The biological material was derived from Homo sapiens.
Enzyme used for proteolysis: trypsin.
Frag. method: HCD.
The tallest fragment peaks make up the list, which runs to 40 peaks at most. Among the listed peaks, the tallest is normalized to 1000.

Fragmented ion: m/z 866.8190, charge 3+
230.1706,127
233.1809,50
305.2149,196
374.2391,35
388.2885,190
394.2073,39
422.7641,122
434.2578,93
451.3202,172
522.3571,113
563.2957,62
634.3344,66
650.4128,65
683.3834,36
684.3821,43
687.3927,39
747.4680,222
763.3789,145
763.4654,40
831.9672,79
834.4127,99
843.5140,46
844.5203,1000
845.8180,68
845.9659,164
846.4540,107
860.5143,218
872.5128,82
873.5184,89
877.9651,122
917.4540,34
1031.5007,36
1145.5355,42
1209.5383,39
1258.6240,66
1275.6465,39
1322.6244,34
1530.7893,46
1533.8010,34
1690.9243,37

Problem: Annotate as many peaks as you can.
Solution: 451.3202 -> y1+; 522.3571 -> y2+; 650.4128 -> y3+; 747.4680 -> y4+; 374.2391 -> y4++; 844.5203 -> y5+; 422.7641 -> y5++; 434.2578 -> b1+; 563.2957 -> b2+; 634.3344 -> b3+; 763.3789 -> b4+; 834.4127 -> b5+; 1209.5383 -> b8+; 1322.6244 -> b9+; 877.9651 -> b10++; 917.4540 -> b6-CH4SO+; 1031.5007 -> b7-CH4SO+; 1145.5355 -> b8-CH4SO+; 1258.6240 -> b9-CH4SO+; 1690.9243 -> b10-CH4SO+; 394.2073 -> int. PPQA; 305.2149 -> whole tag

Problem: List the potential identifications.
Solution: [TMTpro]-EEAEAM[Oxidation]NNLK[TMTpro]PPQAK[TMTpro] (0.99)

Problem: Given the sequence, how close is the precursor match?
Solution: Against the calculated m/z of 866.8174, the error is +1.8 ppm.